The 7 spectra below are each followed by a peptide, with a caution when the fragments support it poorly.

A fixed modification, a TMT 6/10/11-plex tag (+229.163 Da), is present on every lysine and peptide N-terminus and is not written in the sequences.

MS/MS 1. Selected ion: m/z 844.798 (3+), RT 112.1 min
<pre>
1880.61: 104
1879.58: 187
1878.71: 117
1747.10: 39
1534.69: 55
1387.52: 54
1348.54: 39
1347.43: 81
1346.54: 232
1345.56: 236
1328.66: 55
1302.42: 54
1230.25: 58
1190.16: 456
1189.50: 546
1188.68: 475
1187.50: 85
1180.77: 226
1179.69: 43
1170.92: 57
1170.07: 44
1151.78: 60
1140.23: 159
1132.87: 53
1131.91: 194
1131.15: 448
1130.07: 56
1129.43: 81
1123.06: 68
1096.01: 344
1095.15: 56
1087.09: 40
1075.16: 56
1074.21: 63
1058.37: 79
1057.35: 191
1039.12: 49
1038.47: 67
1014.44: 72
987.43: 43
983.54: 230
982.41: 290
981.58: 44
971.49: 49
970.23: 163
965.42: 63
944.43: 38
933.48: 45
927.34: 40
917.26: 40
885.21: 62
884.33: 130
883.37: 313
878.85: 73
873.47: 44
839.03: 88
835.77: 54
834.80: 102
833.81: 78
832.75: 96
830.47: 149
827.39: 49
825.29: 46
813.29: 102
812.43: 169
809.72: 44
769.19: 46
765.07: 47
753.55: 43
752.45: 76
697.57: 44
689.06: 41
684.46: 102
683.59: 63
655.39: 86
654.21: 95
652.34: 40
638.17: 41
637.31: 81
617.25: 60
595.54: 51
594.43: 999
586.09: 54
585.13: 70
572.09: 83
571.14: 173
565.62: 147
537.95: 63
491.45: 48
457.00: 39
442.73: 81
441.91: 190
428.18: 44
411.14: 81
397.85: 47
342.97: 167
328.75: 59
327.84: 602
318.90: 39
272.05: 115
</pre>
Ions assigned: 272.05 -> y2, 428.18 -> y3, 654.21 -> y5, 327.84 -> y5^2+, 769.19 -> y6, 987.43 -> y8, 1187.50 -> y10, 594.43 -> y10^2+, 1302.42 -> y11, 825.29 -> y14^2+, 981.58 -> y17^2+, 1038.47 -> y18^2+, 1096.01 -> y19^2+, 457.00 -> b2, 571.14 -> b3, 812.43 -> b5, 883.37 -> b6, 982.41 -> b7, 1129.43 -> b8, 1345.56 -> b10, 1878.71 -> b15, 1131.15 -> b18^2+, 1179.69 -> b19^2+, 411.14 -> y3-NH3, 637.31 -> y5-NH3, 1057.35 -> y9-NH3, 585.13 -> y10-H2O^2+, 965.42 -> b7-NH3, 873.47 -> b14-H2O^2+, 839.03 -> prec-H2O^3+, 572.09 -> b3 isotope, 638.17 -> y5-NH3 isotope, 813.29 -> b5 isotope, 884.33 -> b6 isotope, 983.54 -> b7 isotope, 1058.37 -> y9-NH3 isotope, 1346.54 -> b10 isotope
Best hit: LNNLQAVFTDLSSMDLIRPR - 99%

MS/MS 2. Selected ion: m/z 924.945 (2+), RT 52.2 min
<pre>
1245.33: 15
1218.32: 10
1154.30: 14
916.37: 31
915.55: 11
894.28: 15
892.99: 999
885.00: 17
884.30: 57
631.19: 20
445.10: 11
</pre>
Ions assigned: 445.10 -> y4, 631.19 -> y6
Best hit: M(ox)NINGQWEGEVNGR - 60%

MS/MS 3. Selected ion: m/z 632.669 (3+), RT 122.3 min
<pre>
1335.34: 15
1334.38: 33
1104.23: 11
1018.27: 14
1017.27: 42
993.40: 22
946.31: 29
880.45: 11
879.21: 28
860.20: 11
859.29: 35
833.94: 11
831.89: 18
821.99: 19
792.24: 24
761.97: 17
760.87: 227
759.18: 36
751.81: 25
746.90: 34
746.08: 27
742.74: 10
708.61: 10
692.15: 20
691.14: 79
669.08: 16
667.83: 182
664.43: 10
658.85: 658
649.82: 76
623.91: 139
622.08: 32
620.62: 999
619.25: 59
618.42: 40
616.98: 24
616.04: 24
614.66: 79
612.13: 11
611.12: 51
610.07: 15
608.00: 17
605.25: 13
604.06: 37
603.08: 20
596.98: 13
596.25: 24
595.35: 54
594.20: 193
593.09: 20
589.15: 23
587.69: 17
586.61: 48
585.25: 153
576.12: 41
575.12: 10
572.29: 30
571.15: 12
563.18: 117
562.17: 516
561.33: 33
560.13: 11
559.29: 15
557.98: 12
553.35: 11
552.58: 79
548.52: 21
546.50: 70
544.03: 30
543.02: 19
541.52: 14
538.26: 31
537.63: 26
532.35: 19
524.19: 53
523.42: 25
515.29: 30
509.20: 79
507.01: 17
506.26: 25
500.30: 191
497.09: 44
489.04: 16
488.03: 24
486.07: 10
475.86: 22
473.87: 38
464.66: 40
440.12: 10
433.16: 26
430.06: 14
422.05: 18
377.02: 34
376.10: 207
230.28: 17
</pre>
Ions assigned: 376.10 -> y1, 562.17 -> y2, 691.14 -> y3, 792.24 -> y4, 879.21 -> y5, 475.86 -> y6^2+, 746.08 -> b5, 859.29 -> b6, 946.31 -> b7, 1017.27 -> b8, 509.20 -> b8^2+, 552.58 -> b9^2+, 603.08 -> b10^2+, 1334.38 -> b11, 667.83 -> b11^2+, 760.87 -> b12^2+, 500.30 -> b8-H2O^2+, 594.20 -> b10-H2O^2+, 658.85 -> b11-H2O^2+, 377.02 -> y1 isotope, 563.18 -> y2 isotope, 692.15 -> y3 isotope, 860.20 -> b6 isotope, 1018.27 -> b8 isotope, 1335.34 -> b11 isotope
Best hit: SGWGELSASTEWK - 99%

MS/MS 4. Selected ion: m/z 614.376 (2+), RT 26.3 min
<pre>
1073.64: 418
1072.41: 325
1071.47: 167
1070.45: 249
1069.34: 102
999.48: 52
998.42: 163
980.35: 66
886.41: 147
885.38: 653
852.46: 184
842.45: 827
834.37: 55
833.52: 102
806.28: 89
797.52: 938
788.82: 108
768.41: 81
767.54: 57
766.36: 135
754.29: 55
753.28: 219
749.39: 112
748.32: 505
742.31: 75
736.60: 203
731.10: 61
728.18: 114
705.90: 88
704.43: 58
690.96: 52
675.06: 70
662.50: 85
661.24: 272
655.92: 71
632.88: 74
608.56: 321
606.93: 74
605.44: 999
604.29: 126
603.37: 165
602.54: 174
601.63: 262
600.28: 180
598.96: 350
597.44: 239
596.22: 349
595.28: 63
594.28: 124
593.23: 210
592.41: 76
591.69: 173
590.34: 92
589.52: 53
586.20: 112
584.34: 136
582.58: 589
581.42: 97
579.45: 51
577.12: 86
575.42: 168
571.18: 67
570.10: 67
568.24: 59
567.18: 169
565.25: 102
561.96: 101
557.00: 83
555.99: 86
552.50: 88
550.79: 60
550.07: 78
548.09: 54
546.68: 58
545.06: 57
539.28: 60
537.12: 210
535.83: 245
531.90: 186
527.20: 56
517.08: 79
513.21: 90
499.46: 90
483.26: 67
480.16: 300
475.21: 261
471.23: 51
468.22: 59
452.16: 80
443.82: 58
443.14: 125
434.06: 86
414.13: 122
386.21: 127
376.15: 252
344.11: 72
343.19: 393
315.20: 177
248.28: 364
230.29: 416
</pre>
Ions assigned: 376.15 -> y1, 475.21 -> y2, 604.29 -> y3, 661.24 -> y4, 748.32 -> y5, 885.38 -> y6, 443.14 -> y6^2+, 343.19 -> b1, 480.16 -> b2, 567.18 -> b3, 753.28 -> b5, 852.46 -> b6, 315.20 -> a1, 452.16 -> a2, 539.28 -> a3, 605.44 -> prec-H2O^2+, 568.24 -> b3 isotope, 749.39 -> y5 isotope, 754.29 -> b5 isotope, 886.41 -> y6 isotope
Best hit: LHSGEVK - 98%

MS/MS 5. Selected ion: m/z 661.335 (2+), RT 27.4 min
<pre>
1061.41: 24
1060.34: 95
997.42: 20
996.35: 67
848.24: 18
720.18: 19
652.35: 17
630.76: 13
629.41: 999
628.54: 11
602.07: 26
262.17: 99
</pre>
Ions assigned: 262.17 -> y2, 602.07 -> y5, 720.18 -> b4, 848.24 -> b5, 1060.34 -> b7, 1061.41 -> b7 isotope
Best hit: M(ox)ITEQPDSR - 90%

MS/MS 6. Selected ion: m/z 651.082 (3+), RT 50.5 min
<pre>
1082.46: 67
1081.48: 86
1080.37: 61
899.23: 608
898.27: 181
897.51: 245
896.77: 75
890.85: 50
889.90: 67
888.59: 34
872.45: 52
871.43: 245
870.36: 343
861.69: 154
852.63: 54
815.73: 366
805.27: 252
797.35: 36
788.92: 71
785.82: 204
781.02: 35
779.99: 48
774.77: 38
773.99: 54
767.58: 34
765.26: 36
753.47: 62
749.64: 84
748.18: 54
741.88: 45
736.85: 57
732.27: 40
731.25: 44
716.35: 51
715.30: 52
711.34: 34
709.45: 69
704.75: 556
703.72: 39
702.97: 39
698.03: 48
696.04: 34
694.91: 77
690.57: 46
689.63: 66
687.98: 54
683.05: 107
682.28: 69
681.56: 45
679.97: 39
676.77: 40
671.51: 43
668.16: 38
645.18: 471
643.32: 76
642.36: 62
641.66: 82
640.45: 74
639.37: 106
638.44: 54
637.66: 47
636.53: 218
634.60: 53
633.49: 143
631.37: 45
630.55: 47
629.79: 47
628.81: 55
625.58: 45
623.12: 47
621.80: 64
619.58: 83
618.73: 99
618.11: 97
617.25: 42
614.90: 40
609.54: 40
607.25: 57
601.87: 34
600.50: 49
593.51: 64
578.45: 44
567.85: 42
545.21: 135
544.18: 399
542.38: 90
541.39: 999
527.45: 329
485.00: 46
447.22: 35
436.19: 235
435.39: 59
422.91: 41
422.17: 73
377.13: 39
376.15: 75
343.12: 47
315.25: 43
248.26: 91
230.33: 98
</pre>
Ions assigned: 376.15 -> y1, 447.22 -> y2, 544.18 -> y3, 870.36 -> y7, 805.27 -> y12^2+, 343.12 -> b1, 1081.48 -> b6, 541.39 -> b6^2+, 618.73 -> b8^2+, 704.75 -> b10^2+, 436.19 -> b4^2+ or y7^2+, 545.21 -> y3 isotope, 1082.46 -> b6 isotope
Best hit: INGKPLPGATPAK - 99%

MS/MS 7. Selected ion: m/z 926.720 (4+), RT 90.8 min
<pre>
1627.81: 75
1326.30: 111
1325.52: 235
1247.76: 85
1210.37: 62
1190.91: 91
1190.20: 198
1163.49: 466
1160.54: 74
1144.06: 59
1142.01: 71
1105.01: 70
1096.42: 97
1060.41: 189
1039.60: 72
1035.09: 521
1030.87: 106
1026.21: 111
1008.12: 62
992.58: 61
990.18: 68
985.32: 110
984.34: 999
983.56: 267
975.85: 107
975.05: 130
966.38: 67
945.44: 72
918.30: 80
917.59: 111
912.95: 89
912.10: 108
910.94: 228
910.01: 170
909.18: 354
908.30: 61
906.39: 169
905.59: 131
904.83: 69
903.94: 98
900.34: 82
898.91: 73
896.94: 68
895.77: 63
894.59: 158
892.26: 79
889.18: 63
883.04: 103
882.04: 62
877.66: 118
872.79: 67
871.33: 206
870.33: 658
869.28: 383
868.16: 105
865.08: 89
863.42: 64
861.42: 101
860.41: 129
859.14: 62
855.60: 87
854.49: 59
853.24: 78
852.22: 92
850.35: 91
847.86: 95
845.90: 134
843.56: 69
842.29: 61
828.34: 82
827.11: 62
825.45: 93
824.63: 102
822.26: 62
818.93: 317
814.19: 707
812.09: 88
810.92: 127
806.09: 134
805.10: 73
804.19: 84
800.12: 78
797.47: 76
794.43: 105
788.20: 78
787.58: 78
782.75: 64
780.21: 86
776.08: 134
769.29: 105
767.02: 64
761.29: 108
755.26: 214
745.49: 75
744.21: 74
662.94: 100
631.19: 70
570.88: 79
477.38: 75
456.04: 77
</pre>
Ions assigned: 631.19 -> y5, 744.21 -> y6, 1060.41 -> y9, 814.19 -> y15^2+, 863.42 -> y16^2+, 984.34 -> y19^2+, 1190.20 -> y23^2+, 1247.76 -> y24^2+, 755.26 -> b5, 870.33 -> b6, 1096.42 -> b8, 1210.37 -> b9, 1325.52 -> b10, 818.93 -> b13^2+, 869.28 -> b14^2+, 1039.60 -> b18^2+, 828.34 -> y7-NH3, 975.05 -> y19-H2O^2+, 871.33 -> b6 isotope
Best hit: GLQNIDPENDPDVTPGSVPTGPTINTTIQDVNR - 90%

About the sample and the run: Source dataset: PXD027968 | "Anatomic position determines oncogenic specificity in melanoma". The biological material was derived from Homo sapiens. Cell lysis, anti-V5 immunoprecipitation on Protein G beads, on-bead trypsin/LysC digestion, TMT11-plex labelling, high-pH reversed-phase fractionation into 4 fractions; EASY-nLC 1200 with Orbitrap Fusion Lumos, MS3 SPS. Proteins were proteolysed with trypsin. MS2 spectra: CID, acquired on Orbitrap Fusion Lumos. MS2 resolution: low (0.5 m/z tolerance).